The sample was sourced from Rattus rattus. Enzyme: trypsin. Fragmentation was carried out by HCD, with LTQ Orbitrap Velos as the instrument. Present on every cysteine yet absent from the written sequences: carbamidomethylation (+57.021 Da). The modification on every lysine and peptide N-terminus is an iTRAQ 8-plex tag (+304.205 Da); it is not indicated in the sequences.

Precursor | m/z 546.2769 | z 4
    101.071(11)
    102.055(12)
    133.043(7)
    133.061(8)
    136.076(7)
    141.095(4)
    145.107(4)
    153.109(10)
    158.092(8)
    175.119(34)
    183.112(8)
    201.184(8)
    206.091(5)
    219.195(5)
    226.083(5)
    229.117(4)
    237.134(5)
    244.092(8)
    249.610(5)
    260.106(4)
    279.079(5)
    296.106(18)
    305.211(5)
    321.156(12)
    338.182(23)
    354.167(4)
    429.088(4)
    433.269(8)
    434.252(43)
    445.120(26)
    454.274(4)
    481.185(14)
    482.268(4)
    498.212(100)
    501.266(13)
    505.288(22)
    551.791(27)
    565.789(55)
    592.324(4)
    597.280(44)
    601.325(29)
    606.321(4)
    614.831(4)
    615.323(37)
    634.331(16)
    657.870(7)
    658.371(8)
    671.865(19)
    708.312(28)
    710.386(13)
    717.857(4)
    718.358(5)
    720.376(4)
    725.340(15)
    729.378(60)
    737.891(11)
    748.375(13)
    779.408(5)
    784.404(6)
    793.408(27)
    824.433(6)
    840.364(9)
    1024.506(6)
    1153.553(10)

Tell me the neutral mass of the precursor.
Neutral mass = 4 × (m/z − 1.00728) = 2181.078 Da.

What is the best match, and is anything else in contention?
EAENPREVLDQVCYR
P(correct): 99%
Not ruled out: -

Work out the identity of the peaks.
101.071 is immonium Q, 102.055 is immonium E, 133.043 is immonium C(cam), 136.076 is immonium Y, 158.092 is y1-NH3+, 175.119 is y1+, 226.083 is internal-EN-H2O, 229.117 is internal-EV, 244.092 is internal-EN, 249.610 is y3++, 260.106 is internal-VC, 305.211 is intact tag, 321.156 is y2-NH3+, 338.182 is y2+, 434.252 is b1+, 481.185 is y3-NH3+, 482.268 is internal-PREV, 498.212 is y3+, 501.266 is b6++, 505.288 is b2+, 565.789 is b7++, 597.280 is y4+, 615.323 is b8++, 634.331 is b3+, 671.865 is b9++, 708.312 is y5-NH3+, 710.386 is internal-PREVLD, 717.857 is y11++, 718.358 is y11++ iso1, 720.376 is b10-H2O++, 725.340 is y5+, 729.378 is b10++, 748.375 is b4+, 784.404 is b11-H2O++, 793.408 is b11++, 840.364 is y6+

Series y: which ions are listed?
y1, y2, y3, y4, y5, y6 and y11.

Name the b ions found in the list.
b1, b2, b3, b4, b6, b7, b8, b9, b10 and b11.

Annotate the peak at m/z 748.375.
At m/z 748.375 the ion is b4+, which denotes the first 4 residues (EAEN), charge 1+.

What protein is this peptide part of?
Splicing factor 3A subunit 1 (Sf3a1, D3ZQM0, Rattus norvegicus), residues 232 to 246.